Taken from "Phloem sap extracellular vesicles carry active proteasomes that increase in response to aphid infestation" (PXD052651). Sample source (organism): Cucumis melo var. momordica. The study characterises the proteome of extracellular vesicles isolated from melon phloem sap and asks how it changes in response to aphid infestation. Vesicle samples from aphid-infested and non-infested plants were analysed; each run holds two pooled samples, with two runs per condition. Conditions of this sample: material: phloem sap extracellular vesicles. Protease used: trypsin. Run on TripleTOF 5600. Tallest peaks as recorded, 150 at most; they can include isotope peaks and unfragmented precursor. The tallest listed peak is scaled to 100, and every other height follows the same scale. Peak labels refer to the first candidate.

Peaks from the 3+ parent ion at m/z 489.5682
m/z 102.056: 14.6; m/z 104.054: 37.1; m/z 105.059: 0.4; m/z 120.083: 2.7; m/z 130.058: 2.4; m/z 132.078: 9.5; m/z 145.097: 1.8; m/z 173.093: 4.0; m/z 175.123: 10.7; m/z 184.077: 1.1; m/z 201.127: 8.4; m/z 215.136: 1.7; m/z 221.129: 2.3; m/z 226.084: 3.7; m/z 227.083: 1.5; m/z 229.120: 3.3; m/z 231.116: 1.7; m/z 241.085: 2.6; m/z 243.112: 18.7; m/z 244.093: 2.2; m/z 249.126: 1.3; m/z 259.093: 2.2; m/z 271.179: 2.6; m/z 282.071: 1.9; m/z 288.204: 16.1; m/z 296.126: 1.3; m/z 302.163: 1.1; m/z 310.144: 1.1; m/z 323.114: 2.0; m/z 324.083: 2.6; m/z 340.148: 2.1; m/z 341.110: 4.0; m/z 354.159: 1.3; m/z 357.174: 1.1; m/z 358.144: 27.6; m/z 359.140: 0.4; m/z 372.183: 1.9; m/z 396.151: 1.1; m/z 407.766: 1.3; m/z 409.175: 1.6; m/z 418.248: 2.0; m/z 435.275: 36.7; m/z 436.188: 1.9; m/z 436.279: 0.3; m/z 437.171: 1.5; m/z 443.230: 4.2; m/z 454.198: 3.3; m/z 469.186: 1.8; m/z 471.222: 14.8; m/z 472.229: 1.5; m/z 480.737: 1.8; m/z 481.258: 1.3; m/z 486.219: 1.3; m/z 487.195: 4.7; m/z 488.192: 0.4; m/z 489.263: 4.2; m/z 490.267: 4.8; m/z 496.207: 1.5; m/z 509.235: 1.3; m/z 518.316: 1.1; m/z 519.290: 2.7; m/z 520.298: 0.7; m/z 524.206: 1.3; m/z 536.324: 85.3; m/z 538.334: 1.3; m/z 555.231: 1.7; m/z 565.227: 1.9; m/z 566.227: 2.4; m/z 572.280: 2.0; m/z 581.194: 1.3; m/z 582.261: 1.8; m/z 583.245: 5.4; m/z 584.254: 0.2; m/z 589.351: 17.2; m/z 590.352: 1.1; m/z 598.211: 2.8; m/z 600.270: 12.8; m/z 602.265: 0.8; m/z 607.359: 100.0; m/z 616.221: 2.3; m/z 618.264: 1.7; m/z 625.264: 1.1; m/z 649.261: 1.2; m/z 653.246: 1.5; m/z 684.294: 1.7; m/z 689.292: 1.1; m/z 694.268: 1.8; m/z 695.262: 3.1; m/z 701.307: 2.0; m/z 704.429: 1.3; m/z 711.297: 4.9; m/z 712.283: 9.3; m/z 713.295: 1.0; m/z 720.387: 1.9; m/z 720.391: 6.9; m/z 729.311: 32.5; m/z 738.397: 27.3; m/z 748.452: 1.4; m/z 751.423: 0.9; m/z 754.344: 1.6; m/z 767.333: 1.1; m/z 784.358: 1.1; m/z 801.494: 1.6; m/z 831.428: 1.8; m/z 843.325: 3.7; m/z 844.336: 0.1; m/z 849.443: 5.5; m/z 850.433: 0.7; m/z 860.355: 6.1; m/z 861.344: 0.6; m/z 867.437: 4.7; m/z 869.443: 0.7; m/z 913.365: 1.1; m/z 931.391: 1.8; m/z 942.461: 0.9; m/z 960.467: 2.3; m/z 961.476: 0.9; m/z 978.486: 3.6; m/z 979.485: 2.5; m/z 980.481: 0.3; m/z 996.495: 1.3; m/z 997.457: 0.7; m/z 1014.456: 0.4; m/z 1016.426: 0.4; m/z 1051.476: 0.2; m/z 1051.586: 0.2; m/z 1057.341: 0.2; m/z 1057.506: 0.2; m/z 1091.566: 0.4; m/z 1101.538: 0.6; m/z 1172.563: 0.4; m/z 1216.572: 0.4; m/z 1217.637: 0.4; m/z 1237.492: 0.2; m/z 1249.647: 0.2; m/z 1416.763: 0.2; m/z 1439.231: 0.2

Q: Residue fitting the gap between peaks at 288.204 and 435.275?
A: Observed difference: 147.071. Matching residue: phenylalanine (F). Residue mass: 147.068.

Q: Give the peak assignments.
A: 175.123 is y_1 | 288.204 is y_2 | 435.275 is y_3 | 536.324 is y_4 | 607.359 is y_5 | 738.397 is y_6 | 867.437 is y_7 | 996.495 is y_8 | 243.112 is b_2 | 358.144 is b_3 | 471.222 is b_4 | 600.270 is b_5 | 729.311 is b_6 | 860.355 is b_7 | 931.391 is b_8 | 271.179 is y_2-NH3 | 418.248 is y_3-NH3 | 518.316 is y_4-H2O | 519.290 is y_4-NH3 | 589.351 is y_5-H2O | 720.387 is y_6-H2O | 849.443 is y_7-H2O | 850.433 is y_7-NH3 | 978.486 is y_8-H2O | 1091.566 is y_9-H2O | 226.084 is b_2-NH3 | 341.110 is b_3-NH3 | 454.198 is b_4-NH3 | 582.261 is b_5-H2O | 583.245 is b_5-NH3 | 711.297 is b_6-H2O | 712.283 is b_6-NH3 | 843.325 is b_7-NH3 | 913.365 is b_8-H2O | 443.230 is a_4 | 145.097 is int. AT-CO | 173.093 is int. AT | 201.127 is int. DI-CO | 221.129 is int. TF-CO | 229.120 is int. DI | 231.116 is int. TF-H2O | 241.085 is int. EE-H2O | 244.093 is int. QD | 249.126 is int. TF | 259.093 is int. EE | 372.183 is int. IEE | 102.056 is imm(E) | 104.054 is imm(M) | 120.083 is imm(F) | 105.059 is imm(M) M+1 | 436.279 is y_3 M+1 | 472.229 is b_4 M+1 | 520.298 is y_4-NH3 M+1 | 590.352 is y_5-H2O M+1 | 844.336 is b_7-NH3 M+1 | 979.485 is y_8-H2O M+1 | 980.481 is y_8-H2O M+2

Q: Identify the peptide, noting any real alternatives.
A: NQDIEEMATFIR (confidence 0.99)

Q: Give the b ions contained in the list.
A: b2, b3, b4, b5, b6, b7 and b8.

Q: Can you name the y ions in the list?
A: y1, y2, y3, y4, y5, y6, y7 and y8.

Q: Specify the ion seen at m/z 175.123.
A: m/z 175.123 = y_1; the last residue (R), charge 1+.

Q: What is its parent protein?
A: Cysteine proteinase inhibitor 5-like (E5676_scaffold48614G00010, A0A5A7UB42), residues 48 to 59.